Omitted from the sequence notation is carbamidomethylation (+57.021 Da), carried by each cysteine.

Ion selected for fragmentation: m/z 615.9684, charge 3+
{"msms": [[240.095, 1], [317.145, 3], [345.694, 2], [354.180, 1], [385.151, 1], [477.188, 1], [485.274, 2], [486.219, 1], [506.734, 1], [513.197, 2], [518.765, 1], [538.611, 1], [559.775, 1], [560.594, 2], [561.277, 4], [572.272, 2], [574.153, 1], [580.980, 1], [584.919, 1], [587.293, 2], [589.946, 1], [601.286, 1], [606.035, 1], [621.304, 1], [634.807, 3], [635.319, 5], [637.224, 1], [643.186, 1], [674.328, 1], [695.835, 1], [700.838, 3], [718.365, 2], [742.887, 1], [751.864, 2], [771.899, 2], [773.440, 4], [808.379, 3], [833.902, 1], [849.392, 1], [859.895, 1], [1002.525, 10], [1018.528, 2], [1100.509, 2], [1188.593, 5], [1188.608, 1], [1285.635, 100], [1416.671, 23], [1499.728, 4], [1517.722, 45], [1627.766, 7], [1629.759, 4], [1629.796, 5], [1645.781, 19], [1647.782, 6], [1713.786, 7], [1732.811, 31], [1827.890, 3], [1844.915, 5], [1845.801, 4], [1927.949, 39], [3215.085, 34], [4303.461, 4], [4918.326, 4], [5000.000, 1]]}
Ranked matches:
#1 ISQTMPADNEMISRPR: very likely
PTMs: none | Elemental formula: C75H128N24O26S2 | Mass error: -2.1 ppm | Cleavages seen: 7 of 15
Assigned peaks:
- y11, 1285.635
- y13, 1517.722
- y15, 1732.811
- y12, 1416.671
- y14, 1645.781
- y8, 1002.525
- y14-H2O, 1627.766
- y10, 1188.593
- b5, 561.277
- y13-H2O, 1499.728
- y11-NH3^2+, 634.807
- internal-SQT, 317.145
- y9-NH3, 1100.509

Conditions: Species: Adineta vaga. Experimental condition: material: whole animal soluble protein extract. The sample was digested using trypsin. For these measurements the instrument was timsTOF Pro.